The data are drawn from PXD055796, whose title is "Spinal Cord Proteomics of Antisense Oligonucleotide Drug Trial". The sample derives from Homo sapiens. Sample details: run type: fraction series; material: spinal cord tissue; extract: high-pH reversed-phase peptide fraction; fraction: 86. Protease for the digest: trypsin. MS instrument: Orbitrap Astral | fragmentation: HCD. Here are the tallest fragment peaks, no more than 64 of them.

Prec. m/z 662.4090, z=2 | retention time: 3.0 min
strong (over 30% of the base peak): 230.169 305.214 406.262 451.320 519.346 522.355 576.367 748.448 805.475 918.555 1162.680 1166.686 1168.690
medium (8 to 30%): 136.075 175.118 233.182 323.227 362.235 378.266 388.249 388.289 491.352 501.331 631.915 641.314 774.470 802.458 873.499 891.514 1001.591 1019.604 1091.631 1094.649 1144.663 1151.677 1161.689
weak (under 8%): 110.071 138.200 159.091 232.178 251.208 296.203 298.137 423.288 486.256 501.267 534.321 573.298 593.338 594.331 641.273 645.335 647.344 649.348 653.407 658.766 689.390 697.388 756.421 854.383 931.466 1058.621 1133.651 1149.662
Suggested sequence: [TMTpro]-TLGPEAK[TMTpro]
Chance of being right: 95%
Alternative assignments: nothing close
Calculated monoisotopic mass: 1322.8055 Da
Precursor mass error: -1.5 ppm
Share of listed intensity explained: 53%
Backbone bonds with an ion: 5 of 6
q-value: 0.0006
Protein: RAC-alpha serine/threonine-protein kinase (AKT1, P31749)
Position in protein: 371-377
Species: Homo sapiens
Precursor neutral mass: 1322.803 Da
Order not shown by the fragments: P4-E5
Annotated peaks: internal PEA at 298.137, tag ion at 305.214, a1 at 378.266, b1 at 406.262, y1 at 451.320, a2 at 491.352, b2-H2O at 501.331, b2 at 519.346, y2 at 522.355, b3 at 576.367, precursor-H2O(2+) at 653.407, y4 at 748.448, a5 at 774.470, b5 at 802.458, y5 at 805.475, b6 at 873.499, y6 at 918.555